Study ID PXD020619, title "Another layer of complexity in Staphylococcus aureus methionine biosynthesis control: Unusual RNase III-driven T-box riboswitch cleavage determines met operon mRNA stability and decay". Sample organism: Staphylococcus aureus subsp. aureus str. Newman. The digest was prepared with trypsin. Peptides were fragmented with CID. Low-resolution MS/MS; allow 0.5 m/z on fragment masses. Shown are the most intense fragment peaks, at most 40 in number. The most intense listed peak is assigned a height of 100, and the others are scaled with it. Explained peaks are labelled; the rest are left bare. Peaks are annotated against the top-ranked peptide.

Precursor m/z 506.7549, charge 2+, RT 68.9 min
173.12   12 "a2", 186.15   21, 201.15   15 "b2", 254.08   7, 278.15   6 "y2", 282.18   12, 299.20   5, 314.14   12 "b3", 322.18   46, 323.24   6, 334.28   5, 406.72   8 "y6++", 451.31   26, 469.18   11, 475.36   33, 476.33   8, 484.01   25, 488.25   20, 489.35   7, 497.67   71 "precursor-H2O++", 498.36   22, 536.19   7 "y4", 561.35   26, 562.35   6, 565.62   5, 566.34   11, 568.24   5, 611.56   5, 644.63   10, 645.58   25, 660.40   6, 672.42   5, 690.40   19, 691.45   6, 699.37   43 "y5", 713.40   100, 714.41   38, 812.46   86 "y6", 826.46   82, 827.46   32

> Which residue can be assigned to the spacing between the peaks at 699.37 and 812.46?
The gap comes to 113.09. The residue that fits is leucine or isoleucine (L/I), residue mass 113.08.

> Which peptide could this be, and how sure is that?
SLLYEEMK [high, 99%]

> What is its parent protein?
L-threonine dehydratase biosynthetic IlvA (ilvA, Q99SJ1), residues 331 to 338.